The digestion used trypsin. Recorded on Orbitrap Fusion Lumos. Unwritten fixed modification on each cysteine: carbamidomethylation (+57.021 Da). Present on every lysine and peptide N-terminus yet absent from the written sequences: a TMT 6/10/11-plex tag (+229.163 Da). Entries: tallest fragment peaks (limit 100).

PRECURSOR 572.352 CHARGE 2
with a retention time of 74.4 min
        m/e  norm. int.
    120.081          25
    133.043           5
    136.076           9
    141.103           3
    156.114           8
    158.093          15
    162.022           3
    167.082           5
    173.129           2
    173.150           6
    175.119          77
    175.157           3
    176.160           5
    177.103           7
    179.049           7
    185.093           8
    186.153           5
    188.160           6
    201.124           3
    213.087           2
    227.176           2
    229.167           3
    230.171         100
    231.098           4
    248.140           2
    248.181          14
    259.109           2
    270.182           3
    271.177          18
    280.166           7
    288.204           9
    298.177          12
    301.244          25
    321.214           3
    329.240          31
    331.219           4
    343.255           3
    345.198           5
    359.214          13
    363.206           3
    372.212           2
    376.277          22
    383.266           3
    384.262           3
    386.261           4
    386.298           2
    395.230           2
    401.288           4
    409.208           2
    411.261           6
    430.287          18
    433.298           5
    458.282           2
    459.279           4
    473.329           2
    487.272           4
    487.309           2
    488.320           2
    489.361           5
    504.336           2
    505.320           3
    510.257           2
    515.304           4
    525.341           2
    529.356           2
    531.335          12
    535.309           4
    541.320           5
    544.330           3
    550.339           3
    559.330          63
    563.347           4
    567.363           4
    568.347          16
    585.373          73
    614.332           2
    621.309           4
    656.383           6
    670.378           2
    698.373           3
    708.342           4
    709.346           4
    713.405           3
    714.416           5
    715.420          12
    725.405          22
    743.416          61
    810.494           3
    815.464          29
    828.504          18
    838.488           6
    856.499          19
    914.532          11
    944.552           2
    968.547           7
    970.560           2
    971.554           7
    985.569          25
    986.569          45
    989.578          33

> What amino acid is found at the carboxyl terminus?
R (arginine).

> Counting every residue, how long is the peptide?
Peptide length = 8 residues.

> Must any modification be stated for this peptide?
Modifications to report: none.

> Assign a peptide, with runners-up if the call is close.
{"VTEPSILR": 0.99}

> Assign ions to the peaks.
158.09 (y1-NH3), 167.08 (internal PS-H2O), 173.13 (internal SI-CO), 175.12 (y1), 185.09 (internal PS), 201.12 (internal SI), 213.09 (internal TE-H2O), 227.18 (internal IL), 230.17 (whole tag), 231.10 (internal TE), 271.18 (y2-NH3), 280.17 (internal PSI-H2O), 288.20 (y2), 298.18 (internal PSI), 301.24 (a1), 329.24 (b1), 384.26 (y3-NH3), 401.29 (y3), 411.26 (internal PSIL), 430.29 (b2), 488.32 (y4), 531.34 (a3), 541.32 (b3-H2O), 559.33 (b3), 563.35 (precursor-H2O++), 567.36 (y5-H2O), 568.35 (y5-NH3), 585.37 (y5), 656.38 (b4), 714.42 (y6), 715.42 (a5), 725.41 (b5-H2O), 743.42 (b5), 815.46 (y7), 828.50 (a6), 838.49 (b6-H2O), 856.50 (b6)

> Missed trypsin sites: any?
None.

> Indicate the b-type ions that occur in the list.
b1, b2, b3, b4, b5 and b6.

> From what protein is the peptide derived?
Kinesin-like protein KIF1A (Kif1a, P33173), residues 572 to 579.